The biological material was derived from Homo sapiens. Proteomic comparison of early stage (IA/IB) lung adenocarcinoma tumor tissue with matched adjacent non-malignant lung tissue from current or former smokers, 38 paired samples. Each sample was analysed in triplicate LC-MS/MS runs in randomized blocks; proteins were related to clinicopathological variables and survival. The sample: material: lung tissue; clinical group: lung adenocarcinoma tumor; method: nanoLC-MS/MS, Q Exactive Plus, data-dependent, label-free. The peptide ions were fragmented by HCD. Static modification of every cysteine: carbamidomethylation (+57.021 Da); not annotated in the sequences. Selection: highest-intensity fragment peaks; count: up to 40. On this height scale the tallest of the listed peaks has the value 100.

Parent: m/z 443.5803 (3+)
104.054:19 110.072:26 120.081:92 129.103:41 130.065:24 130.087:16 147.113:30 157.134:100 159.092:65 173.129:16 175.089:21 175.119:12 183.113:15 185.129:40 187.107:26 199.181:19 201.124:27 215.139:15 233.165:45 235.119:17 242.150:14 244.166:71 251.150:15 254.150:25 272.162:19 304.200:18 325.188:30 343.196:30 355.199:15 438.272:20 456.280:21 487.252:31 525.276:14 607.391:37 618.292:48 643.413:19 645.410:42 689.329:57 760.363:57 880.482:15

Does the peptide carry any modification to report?
No, there is none to report.

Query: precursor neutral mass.
1327.719 Da. Working: subtract the proton mass 1.00728 from the m/z, then multiply by 3.

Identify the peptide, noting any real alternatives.
1. AILSAIAAMNEPK (firm)

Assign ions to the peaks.
a2: 157.13
y2: 244.17
y7: 760.36
y6: 689.33
y5: 618.29
y1-H2O: 129.10
b2: 185.13
y4: 487.25
int(SAIA): 343.20
y1: 147.11
int(LS): 201.12
y3²⁺: 187.11
int(LSA-H2O): 254.15
b5: 456.28
b5-H2O: 438.27
immonium M: 104.05
int(LSA): 272.16
y1-NH3: 130.09
int(LS-CO): 173.13
y3-H2O: 355.20
int(LS-H2O): 183.11

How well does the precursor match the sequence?
Taking 443.5796 as the calculated m/z, the error equals +1.6 ppm.

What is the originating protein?
Heterochromatin protein 1-binding protein 3 (HP1BP3, Q5SSJ5), residues 345 to 357.